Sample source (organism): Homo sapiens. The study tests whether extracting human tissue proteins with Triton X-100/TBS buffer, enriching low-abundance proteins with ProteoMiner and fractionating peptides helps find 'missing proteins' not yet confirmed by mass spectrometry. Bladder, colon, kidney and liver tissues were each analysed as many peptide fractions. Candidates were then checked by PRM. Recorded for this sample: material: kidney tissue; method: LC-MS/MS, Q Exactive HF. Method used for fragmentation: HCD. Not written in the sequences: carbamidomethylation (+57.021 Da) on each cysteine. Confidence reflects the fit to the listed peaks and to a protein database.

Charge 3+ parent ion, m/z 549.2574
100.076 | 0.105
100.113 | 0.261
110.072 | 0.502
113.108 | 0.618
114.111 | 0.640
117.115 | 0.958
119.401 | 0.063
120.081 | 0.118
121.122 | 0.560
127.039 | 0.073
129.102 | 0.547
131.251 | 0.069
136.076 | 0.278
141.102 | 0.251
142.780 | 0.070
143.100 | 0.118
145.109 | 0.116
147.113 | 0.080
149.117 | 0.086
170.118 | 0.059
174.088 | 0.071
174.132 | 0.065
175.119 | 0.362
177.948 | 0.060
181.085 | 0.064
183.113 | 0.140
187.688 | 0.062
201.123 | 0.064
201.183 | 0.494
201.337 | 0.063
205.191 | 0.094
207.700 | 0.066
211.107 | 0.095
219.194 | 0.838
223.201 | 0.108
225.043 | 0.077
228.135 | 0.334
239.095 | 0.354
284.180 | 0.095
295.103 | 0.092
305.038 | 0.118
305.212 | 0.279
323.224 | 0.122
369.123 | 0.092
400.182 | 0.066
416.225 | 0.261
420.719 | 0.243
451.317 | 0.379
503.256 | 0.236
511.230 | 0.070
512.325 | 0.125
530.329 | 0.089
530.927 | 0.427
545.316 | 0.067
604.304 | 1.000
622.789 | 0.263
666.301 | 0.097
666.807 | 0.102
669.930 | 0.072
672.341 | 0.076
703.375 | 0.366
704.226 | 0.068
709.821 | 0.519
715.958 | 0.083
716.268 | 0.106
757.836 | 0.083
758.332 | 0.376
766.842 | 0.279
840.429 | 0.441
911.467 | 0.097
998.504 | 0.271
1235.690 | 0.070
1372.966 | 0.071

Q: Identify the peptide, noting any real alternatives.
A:
1. INSSDMSAHVTSPSGR | 0.99

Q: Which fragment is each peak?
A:
mz,ion
604.30,y6
709.82,y14++
110.07,imm(H)
840.43,y8
758.33,y15-NH3++
703.38,y7
175.12,y1
228.14,b2
766.84,y15++
998.50,y10
622.79,y12++
416.23,y4
420.72,y8++
503.26,y5
666.81,y13++ M+1
666.30,y13++
911.47,y9
211.11,b2-NH3
757.84,y15-H2O++

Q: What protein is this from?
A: Filamin-B (FLNB, O75369), residues 2124 to 2139.